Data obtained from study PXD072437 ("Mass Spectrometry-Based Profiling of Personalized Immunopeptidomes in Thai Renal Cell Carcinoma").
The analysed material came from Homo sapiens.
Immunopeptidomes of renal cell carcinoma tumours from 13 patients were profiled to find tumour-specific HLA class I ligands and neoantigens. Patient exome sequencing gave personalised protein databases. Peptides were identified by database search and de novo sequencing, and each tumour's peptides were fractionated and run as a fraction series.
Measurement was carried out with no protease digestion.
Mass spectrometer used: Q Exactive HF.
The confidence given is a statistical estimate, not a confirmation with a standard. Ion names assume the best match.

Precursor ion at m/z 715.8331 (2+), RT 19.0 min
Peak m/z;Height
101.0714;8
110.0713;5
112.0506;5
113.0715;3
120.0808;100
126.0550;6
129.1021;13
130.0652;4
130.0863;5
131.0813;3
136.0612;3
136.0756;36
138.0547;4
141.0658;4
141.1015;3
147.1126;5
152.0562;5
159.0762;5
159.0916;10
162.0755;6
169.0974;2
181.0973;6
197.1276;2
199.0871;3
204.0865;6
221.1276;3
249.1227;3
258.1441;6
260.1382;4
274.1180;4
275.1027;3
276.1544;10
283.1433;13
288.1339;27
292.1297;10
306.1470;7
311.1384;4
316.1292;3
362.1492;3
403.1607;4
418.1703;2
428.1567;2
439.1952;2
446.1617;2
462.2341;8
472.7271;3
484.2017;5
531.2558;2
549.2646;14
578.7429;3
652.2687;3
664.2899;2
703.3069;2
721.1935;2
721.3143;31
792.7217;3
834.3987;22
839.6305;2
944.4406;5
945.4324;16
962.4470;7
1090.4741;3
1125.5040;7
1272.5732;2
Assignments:
- 147.11: y1
- 276.15: y2
- 462.23: y3
- 549.26: y4
- 664.29: y5
- 721.31: y6
- 834.40: y7
- 962.45: y8
- 1272.57: y10
- 159.08: b2
- 306.15: b3
- 129.10: y1-H2O
- 130.09: y1-NH3
- 258.14: y2-H2O
- 531.26: y4-H2O
- 703.31: y6-H2O
- 944.44: y8-H2O
- 945.43: y8-NH3
- 472.73: y8-H2O 2+
- 141.07: b2-H2O
- 288.13: b3-H2O
- 131.08: a2
- 221.13: int(TF-CO)
- 249.12: int(TF)
- 274.12: int(SW)
- 283.14: int(FY-CO)
- 292.13: int(YQ)
- 311.14: int(FY)
- 316.13: int(WE)
- 403.16: int(SWE)
- 439.20: int(FYQ)
- 101.07: immonium Q
- 120.08: immonium F
- 136.08: immonium Y
- 159.09: immonium W
Top candidate: GTFYQIGDSWEK
Posterior probability: 99%
Next best: none found
Modifications: none
Molecular formula: C66H91N15O21
Precursor error: +0.2 ppm
Intensity explained: 79%
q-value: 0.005
Species: Homo sapiens